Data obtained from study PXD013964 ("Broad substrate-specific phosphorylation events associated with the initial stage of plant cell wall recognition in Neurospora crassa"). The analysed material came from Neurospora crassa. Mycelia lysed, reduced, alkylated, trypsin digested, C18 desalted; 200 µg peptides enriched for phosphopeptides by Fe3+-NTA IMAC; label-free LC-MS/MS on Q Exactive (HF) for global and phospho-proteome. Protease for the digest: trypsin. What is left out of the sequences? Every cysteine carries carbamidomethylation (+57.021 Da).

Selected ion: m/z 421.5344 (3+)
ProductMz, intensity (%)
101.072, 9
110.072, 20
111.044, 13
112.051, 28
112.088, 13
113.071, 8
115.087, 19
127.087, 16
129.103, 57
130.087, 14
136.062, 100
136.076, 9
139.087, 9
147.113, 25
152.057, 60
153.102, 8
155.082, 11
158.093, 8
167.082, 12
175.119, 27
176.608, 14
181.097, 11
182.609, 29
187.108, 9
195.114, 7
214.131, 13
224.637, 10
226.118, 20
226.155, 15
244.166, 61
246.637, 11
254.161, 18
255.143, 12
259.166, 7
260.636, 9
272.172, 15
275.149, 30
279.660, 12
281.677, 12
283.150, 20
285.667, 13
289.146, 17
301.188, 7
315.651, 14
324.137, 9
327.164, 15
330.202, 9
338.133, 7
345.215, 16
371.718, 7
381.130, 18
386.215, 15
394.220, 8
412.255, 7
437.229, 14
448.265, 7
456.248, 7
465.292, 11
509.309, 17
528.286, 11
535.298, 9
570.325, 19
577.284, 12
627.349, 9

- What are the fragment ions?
  147.113 y1; 244.166 y2; 345.215 y3; 570.325 y5; 285.667 y5^2; 627.349 y6; 214.131 b2; 381.130 b3; 129.103 y1-H2O; 130.087 y1-NH3; 226.155 y2-H2O; 456.248 y4-NH3; 283.150 b3-H3PO4; 437.229 b5-H3PO4; 338.133 b7-H2O^2; 101.072 imm. Q; 112.088 imm. R-NH3

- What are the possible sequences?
  GRS(ph)PGTGPQTPK 99%

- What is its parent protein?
  Uncharacterized protein (NCU04059, Q7RZF8), residues 366 to 377.

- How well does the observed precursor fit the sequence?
  Theory gives m/z 421.5345; the error is then -0.2 ppm.

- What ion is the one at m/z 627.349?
  It is y6 at m/z 627.349: the last 6 residues (GPQTPK), charge 1+.